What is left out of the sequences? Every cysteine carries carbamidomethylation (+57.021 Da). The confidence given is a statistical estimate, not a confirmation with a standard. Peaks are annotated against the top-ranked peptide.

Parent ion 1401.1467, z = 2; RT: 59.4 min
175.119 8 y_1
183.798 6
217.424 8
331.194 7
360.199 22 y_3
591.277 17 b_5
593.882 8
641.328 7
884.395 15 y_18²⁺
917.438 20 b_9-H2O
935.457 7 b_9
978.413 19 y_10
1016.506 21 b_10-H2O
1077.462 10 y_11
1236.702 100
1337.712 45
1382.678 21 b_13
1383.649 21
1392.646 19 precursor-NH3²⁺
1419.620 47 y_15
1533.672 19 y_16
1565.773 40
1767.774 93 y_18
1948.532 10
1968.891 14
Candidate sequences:
- SFEQVSGVTVPHNPSSAVGCGAGTDANR | probable, 90%
Mods: only the fixed ones; Molecular formula: C115H181N37O43S; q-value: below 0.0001

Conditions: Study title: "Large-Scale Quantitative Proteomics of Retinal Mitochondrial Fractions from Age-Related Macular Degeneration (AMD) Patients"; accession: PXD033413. Sampled organism(s): Homo sapiens. Sample conditions: material: retinal pigment epithelium, organelle-enriched fraction; clinical group: early AMD (Minnesota Grading System stage 2). The digestion used trypsin. Instrument | Orbitrap Fusion Lumos.